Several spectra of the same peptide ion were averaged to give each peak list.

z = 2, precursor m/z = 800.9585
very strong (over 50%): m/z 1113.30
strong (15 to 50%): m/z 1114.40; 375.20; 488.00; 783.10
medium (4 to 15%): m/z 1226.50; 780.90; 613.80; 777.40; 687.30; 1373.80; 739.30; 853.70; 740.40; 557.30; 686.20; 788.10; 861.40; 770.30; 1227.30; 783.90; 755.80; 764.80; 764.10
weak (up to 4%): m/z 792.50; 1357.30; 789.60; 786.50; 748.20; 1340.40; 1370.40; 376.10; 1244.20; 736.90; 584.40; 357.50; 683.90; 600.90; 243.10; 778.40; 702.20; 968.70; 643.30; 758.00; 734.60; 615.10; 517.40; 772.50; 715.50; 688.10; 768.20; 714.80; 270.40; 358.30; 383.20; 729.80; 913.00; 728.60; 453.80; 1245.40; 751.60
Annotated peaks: 1113.30: y10, 1114.40: y10 M+1, 375.20: b3, 488.00: b4, 1226.50: y11 or b11-H2O, 613.80: y11++, 687.30: y12++, 1373.80: y12, 861.40: b7, 748.20: b6, 376.10: b3 M+1, 643.30: y6
Candidate sequences:
#1 NLFLPYLPQASLPK (confidence 99%)
Modified residues: none; Matched intensity: 58%; Bonds covered: 6 of 13; Protein: Uncharacterized ribonuclease C609.01 (SPBC609.01, O94525); Protein positions: 290-303; Organism: Schizosaccharomyces pombe; Stretches of unproven order: N1-L2, P5-Y6, Q9-K14

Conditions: The material is from Schizosaccharomyces pombe. The experiment used CID for fragmentation. Fragment masses are of low resolution, good to about 0.5 m/z.